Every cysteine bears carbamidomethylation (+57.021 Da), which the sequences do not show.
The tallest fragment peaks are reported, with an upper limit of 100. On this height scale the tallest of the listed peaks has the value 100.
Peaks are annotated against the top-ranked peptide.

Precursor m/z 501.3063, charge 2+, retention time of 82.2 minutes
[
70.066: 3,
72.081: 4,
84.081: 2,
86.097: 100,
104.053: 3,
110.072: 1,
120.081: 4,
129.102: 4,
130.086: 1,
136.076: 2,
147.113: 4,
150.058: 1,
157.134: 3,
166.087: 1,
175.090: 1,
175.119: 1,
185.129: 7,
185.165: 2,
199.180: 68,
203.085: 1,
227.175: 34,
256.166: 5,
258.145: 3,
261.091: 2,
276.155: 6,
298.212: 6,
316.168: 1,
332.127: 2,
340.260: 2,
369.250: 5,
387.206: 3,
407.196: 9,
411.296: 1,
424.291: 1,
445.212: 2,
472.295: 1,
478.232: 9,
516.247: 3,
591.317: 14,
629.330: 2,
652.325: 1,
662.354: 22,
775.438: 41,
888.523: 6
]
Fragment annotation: y1 147.113; y2 276.155; y3 407.196; y4 478.232; y5 591.317; y6 662.354; y7 775.438; y8 888.523; b2 227.175; b3 340.260; b4 411.296; y1-H2O 129.102; y1-NH3 130.086; y2-H2O 258.145; a2 199.180; internal LA-CO 157.134; internal AM-CO 175.090; internal LA 185.129; internal AM 203.085; internal ALA 256.166; internal ME 261.091; internal LLA 298.212; internal LAM 316.168; internal AME 332.127; internal LALA 369.250; internal ALAM 387.206; internal LAME 445.212; imm(K-NH3) 84.081; imm(L/I) 86.097; imm(M) 104.053
Top candidate: LLLALAMEK, probability 0.99
Chemical formula: C46H84N10O12S
Bonds covered: 8 of 8
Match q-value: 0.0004
Observed mass: 1000.598 Da
Order not fixed by the main ion series: none

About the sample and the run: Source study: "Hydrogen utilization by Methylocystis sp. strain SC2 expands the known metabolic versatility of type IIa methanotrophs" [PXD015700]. The sample is from Methylocystis hydrogenophila. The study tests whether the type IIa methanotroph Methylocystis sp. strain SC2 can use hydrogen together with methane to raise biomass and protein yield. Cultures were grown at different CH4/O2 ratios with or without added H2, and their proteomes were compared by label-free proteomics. Cell pellets lysed by sonication in 2% sodium deoxycholate with TCEP at 95 °C, alkylated with iodoacetamide, digested with LysC and trypsin, SDC removed with TFA, C18 desalted; label-free LC-MS/MS on Q Exactive. Experimental condition: strain: SC2; material: cells. Protein digestion was performed with trypsin. The spectra were recorded on Q Exactive.